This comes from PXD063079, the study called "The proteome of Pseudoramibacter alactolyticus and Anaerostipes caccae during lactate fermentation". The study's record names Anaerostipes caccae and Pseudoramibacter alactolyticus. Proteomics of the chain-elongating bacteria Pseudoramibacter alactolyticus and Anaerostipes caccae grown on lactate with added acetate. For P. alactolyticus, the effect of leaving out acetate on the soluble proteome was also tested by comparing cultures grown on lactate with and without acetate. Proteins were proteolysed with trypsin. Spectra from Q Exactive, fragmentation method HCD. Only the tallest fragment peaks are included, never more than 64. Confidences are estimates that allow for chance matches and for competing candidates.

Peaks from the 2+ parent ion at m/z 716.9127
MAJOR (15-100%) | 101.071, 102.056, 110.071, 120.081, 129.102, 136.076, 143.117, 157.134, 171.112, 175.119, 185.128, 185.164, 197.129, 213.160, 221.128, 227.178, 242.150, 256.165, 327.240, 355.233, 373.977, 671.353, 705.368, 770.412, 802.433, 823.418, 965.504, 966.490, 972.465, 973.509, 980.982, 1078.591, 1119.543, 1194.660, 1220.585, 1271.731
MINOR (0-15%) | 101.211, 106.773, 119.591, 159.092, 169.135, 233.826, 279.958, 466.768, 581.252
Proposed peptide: LAAVLYNLSEALR
Certainty: 0.99
Other contenders: -
Modified residues: none; Monoisotopic mass: 1431.8086 Da; Bonds covered: 6 of 12; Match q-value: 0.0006; Protein's organism: Pseudoramibacter alactolyticus; Precursor neutral mass: 1431.811 Da; Order not fixed by the main ion series: L1-A2, N7-L12
Fragment matches: {"imm. E": 102.056, "imm. Y": 136.076, "a2": 157.134, "y1": 175.119, "b2": 185.128, "internal AAV": 242.150, "b3": 256.165, "a4": 327.240, "b4": 355.233, "y7": 802.433, "y8": 965.504, "y9": 1078.591}